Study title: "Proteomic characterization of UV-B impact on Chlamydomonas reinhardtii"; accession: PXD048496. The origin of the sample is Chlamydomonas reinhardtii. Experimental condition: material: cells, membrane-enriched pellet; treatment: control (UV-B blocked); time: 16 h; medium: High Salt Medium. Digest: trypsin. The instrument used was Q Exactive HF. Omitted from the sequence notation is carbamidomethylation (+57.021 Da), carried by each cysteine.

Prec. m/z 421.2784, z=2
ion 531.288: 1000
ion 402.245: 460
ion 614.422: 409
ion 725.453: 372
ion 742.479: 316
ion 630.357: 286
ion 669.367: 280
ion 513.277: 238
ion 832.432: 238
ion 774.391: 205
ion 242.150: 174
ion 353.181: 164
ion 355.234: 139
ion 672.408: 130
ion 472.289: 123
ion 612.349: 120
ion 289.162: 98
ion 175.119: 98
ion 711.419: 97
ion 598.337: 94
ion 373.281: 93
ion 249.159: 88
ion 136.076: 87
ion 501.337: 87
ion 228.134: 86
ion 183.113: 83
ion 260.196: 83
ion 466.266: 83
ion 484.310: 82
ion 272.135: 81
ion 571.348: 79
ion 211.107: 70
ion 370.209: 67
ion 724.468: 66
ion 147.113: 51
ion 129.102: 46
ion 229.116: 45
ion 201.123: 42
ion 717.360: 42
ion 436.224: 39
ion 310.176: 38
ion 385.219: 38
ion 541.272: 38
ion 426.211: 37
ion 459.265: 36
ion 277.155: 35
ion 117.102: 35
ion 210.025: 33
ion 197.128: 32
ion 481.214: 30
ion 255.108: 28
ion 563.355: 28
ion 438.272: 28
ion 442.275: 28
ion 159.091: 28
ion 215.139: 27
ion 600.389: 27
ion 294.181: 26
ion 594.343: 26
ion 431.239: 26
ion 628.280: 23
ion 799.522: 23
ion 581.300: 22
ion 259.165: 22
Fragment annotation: 147.113 -> y1; 260.196 -> y2; 373.281 -> y3; 501.337 -> y4; 614.422 -> y5; 742.479 -> y6; 228.134 -> b2; 129.102 -> y1-H2O; 484.310 -> y4-NH3; 725.453 -> y6-NH3; 211.107 -> b2-NH3; 355.234 -> IQI internal; 370.209 -> QIQ internal
Assignment: VQIQIIK
ID confidence: 0.99
Molecular formula: C39H72N10O10
Theoretical neutral mass: 840.5433 Da
Share of listed intensity explained: 27%
Bonds covered: 6 of 6
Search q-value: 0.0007
Residues whose order the peaks leave open: none